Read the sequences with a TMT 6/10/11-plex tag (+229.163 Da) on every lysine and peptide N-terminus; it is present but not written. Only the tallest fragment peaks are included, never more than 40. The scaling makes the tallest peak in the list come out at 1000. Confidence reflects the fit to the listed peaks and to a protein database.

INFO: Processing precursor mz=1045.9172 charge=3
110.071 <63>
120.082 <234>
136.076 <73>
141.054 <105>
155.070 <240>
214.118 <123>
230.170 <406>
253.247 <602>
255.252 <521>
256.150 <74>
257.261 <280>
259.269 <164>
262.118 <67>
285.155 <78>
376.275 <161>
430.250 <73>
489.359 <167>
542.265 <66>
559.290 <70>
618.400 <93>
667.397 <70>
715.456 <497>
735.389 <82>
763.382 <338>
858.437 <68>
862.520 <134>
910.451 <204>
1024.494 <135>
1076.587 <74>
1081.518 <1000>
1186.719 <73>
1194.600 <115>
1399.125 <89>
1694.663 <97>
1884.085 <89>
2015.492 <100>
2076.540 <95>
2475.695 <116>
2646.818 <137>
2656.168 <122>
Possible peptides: {"AEEGFFNGLVNVVANVLGDVFPELK": "90%"}
Molecular formula: C140[13C]8H229N31[15N]2O41 | Monoisotopic mass: 3134.7058 Da | Precursor error: +7.6 ppm | Explained intensity: 55% | Bonds covered: 12 of 24 | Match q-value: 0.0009 | From protein: Alanine--tRNA ligase (KIW84_074006, A0A9D4VSK7) | Protein positions: 390-414 | Stretches of unproven order: A1-E2, G4-F5, V10-V20
Ions assigned:
- y1, 376.275
- y2, 489.359
- y3, 618.400
- y4, 715.456
- y5, 862.520
- b2, 430.250
- b3, 559.290
- b5, 763.382
- b6, 910.451
- b7, 1024.494
- b8, 1081.518
- b9, 1194.600
- a5, 735.389
- internal VN, 214.118
- internal FN, 262.118
- internal NGL, 285.155
- imm F, 120.082
- cleaved tag, 230.170

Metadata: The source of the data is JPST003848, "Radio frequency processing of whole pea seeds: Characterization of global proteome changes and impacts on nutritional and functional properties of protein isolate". The sample under study is from Lathyrus oleraceus subsp. oleraceus. Protease for the digest: trypsin. Recorded on Q Exactive.